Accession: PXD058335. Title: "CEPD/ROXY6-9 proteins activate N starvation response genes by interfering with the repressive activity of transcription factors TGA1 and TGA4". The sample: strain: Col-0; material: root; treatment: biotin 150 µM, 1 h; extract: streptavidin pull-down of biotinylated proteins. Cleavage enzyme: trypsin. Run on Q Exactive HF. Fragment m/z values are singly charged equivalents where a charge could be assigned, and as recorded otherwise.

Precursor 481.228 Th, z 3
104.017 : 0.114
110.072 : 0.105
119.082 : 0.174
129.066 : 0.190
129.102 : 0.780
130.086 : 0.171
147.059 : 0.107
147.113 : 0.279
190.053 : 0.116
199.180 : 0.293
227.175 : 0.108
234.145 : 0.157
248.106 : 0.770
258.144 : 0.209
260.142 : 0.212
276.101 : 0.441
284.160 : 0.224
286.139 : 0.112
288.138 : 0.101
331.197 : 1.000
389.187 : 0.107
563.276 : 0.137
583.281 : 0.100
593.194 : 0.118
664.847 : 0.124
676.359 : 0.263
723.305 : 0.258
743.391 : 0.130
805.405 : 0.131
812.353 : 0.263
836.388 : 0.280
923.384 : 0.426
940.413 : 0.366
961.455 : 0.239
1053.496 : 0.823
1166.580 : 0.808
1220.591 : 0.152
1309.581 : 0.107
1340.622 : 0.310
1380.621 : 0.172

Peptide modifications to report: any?
Yes. Modification(s): propionamide on C2.

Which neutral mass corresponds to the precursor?
The value is 1440.662 Da, the product of (m/z − 1.00728) and 3.

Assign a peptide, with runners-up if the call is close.
TC[+71.0371]LLQNDHDPSK
Estimated probability: 0.90

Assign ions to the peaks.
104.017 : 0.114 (?)
110.072 : 0.105 (H immonium)
119.082 : 0.174 (?)
129.066 : 0.190 (?)
129.102 : 0.780 (y1-H2O)
130.086 : 0.171 (y1-NH3)
147.059 : 0.107 (?)
147.113 : 0.279 (y1)
190.053 : 0.116 (?)
199.180 : 0.293 (int. LL-CO)
227.175 : 0.108 (int. LL)
234.145 : 0.157 (y2)
248.106 : 0.770 (a2)
258.144 : 0.209 (?)
260.142 : 0.212 (int. C[+71.0371]L-CO)
276.101 : 0.441 (b2)
284.160 : 0.224 (?)
286.139 : 0.112 (?)
288.138 : 0.101 (int. C[+71.0371]L)
331.197 : 1.000 (y3)
389.187 : 0.107 (b3)
563.276 : 0.137 (?)
583.281 : 0.100 (y5)
593.194 : 0.118 (?)
664.847 : 0.124 (?)
676.359 : 0.263 (?)
723.305 : 0.258 (?)
743.391 : 0.130 (?)
805.405 : 0.131 (?)
812.353 : 0.263 (y7)
836.388 : 0.280 (?)
923.384 : 0.426 (y8-NH3)
940.413 : 0.366 (y8)
961.455 : 0.239 (?)
1053.496 : 0.823 (y9)
1166.580 : 0.808 (y10)
1220.591 : 0.152 (?)
1309.581 : 0.107 (?)
1340.622 : 0.310 (y11)
1380.621 : 0.172 (?)

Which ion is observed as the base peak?
The peak at m/z 331.197 belongs to y3, i.e. the last 3 residues (PSK), charge 1+.

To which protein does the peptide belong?
Acetyl-CoA carboxylase 1 (ACC1, Q38970), residues 667 to 678 (shared; other genes: 8).